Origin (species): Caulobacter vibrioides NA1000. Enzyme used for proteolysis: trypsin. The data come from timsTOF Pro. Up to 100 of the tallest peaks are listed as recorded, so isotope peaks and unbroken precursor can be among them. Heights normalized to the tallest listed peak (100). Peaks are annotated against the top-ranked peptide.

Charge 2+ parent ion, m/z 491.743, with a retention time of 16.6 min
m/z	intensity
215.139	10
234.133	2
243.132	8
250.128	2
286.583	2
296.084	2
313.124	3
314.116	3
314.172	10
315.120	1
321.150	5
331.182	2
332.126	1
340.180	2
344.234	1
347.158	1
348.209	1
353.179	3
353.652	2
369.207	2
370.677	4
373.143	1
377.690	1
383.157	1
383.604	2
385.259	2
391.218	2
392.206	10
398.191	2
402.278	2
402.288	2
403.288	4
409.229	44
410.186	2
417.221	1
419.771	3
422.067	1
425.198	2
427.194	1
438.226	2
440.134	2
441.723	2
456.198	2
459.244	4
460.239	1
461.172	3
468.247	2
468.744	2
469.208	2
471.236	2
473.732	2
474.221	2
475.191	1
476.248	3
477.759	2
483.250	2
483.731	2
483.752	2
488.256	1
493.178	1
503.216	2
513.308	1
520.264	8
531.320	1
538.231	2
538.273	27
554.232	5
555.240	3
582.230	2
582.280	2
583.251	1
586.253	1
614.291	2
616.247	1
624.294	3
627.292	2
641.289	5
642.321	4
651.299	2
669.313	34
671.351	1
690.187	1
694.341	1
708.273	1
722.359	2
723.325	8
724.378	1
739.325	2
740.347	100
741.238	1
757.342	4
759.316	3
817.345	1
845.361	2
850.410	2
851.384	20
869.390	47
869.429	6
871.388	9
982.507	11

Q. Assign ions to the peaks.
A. 409.229 y(3) +PHR, 538.273 y(4) +E, 669.313 y(5) +M, 740.347 y(6) +A, 370.677 y(6)++, 869.390 y(7) +E, 243.132 b(2) +IE, 314.172 b(3) +A, 391.218 y(3)-H2O, 392.206 y(3)-NH3, 520.264 y(4)-H2O, 651.299 y(5)-H2O, 723.325 y(6)-NH3, 851.384 y(7)-H2O, 427.194 b(4)-H2O, 215.139 a(2), 314.116 internal-EAM-H2O, 332.126 internal-EAM

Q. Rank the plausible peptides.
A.
- IEAMEPHR (confidence 99%)

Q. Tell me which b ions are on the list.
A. b2 and b3.